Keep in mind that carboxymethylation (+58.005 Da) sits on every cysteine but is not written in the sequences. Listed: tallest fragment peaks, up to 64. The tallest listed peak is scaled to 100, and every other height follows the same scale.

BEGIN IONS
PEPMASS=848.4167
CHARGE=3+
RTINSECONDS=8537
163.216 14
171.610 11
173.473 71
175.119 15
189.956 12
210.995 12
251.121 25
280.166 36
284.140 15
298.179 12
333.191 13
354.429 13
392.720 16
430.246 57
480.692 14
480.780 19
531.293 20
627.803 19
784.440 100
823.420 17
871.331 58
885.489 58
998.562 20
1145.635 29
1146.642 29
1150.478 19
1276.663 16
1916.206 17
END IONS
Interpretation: MFYDDAGAPISVMFLTPGVTPWK
Confidence in the match: probable
PTMs: none
Chemical formula: C120H175N25O32S2
Monoisotopic mass: 2542.2276 Da
Error: +0.2 ppm
Share of listed intensity explained: 69%
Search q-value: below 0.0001
Observed mass: 2542.228 Da
Order not shown by the fragments: M1-A8, P9-V12, P17-V19, W22-K23
Annotated peaks:
784.44: y7
885.49: y8
871.33: b8
430.25: y3
280.17: int(PIS-H2O)
1146.64: y10 iso1
1145.64: y10
251.12: a2
531.29: y4
998.56: y9
1150.48: b11-H2O
1276.66: y11
392.72: y7++
284.14: int(PW)
333.19: y2
298.18: int(PIS)

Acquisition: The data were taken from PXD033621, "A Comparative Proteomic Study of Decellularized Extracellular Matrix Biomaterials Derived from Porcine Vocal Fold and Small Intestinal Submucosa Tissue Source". Biological source: Sus scrofa. Sample conditions: material: vocal fold; treatment: decellularized. Enzymatic digestion was performed using trypsin. Instrument | Orbitrap Fusion.